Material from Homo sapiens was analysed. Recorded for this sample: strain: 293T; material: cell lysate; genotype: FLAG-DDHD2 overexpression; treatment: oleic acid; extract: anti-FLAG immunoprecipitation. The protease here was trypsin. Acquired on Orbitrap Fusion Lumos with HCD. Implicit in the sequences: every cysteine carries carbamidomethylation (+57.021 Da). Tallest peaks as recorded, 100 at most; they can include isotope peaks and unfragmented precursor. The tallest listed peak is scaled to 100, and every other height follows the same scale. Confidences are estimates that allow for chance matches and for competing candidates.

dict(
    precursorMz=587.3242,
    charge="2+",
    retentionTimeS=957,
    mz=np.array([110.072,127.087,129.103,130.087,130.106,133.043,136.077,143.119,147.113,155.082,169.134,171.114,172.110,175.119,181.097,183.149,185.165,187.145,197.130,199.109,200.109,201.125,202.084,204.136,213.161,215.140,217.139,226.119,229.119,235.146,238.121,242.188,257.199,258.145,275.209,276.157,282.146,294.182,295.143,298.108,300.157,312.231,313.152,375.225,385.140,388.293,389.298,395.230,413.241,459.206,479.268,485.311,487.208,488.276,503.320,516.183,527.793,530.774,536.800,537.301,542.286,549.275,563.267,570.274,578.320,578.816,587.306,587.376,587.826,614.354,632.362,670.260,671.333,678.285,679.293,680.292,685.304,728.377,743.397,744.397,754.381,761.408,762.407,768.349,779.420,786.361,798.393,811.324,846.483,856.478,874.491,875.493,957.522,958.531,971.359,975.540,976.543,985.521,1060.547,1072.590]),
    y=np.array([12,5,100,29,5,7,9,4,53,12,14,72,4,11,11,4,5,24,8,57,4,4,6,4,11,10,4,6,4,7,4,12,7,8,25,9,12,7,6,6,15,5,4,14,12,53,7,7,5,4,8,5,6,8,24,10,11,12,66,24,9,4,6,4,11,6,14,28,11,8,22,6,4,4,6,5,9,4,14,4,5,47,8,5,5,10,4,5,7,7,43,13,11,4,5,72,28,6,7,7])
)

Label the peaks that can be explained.
129.103 y1-H2O, 130.087 y1-NH3, 130.106 y1-H2O iso1, 147.113 y1, 171.114 a2, 181.097 b2-H2O, 187.145 TL-CO internal, 197.130 TL-H2O internal, 199.109 b2, 201.125 DL-CO internal, 215.140 TL internal, 229.119 DL internal, 242.188 LK internal, 257.199 y2-H2O, 275.209 y2, 282.146 b3-H2O, 300.157 b3, 388.293 y3, 389.298 y3 iso1, 395.230 b4-H2O, 413.241 b4, 479.268 y8-H2O²⁺, 485.311 y4-H2O, 487.208 LEED internal, 488.276 y8²⁺, 503.320 y4, 527.793 y9-H2O²⁺, 536.800 y9²⁺, 537.301 y9²⁺ iso1, 542.286 b5, 578.320 p-H2O²⁺, 578.816 p-H2O²⁺ iso1, 614.354 y5-H2O, 632.362 y5, 671.333 b6, 685.304 PTLEED internal, 743.397 y6-H2O, 744.397 y6-H2O iso1, 761.408 y6, 762.407 y6 iso1, 768.349 b7-H2O, 786.361 b7, 856.478 y7-H2O, 874.491 y7, 875.493 y7 iso1, 957.522 y8-H2O, 958.531 y8-H2O iso1, 975.540 y8, 976.543 y8 iso1, 1072.590 y9

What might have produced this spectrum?
TPTLEEDLKK
Match confidence: 99%

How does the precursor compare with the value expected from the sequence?
+4.2 ppm, based on a calculated m/z of 587.3217.

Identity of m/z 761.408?
The ion y6 accounts for m/z 761.408: the last 6 residues (EEDLKK), charge 1+.

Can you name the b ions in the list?
b2, b3, b4, b5, b6 and b7.